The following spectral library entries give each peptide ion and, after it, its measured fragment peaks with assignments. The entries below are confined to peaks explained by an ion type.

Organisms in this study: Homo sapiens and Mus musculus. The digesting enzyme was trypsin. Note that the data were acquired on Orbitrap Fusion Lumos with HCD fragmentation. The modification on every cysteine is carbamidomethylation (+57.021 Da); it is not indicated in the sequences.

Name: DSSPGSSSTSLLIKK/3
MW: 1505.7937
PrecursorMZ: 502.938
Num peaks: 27
147.11 12 y1
155.08 6 internal PG
157.10 6 internal SP-CO
175.07 25 a2
185.06 21 b2-H2O
185.09 4 internal SP
203.07 13 b2
224.10 4 internal SPG-H2O
242.11 7 internal SPG
272.09 27 b3-H2O
275.21 15 y2
329.15 4 internal SSPG
388.29 11 y3
406.58 26 y12^3+
435.59 4 y13^3+
532.32 7 y10^2+
560.83 17 y11^2+
600.35 10 y12-H2O^2+
609.36 100 y12^2+
614.46 7 y5
652.88 24 y13^2+
701.49 10 y6
802.54 8 y7
889.57 9 y8
976.60 10 y9
1063.64 9 y10
1120.66 17 y11
How sure: 99%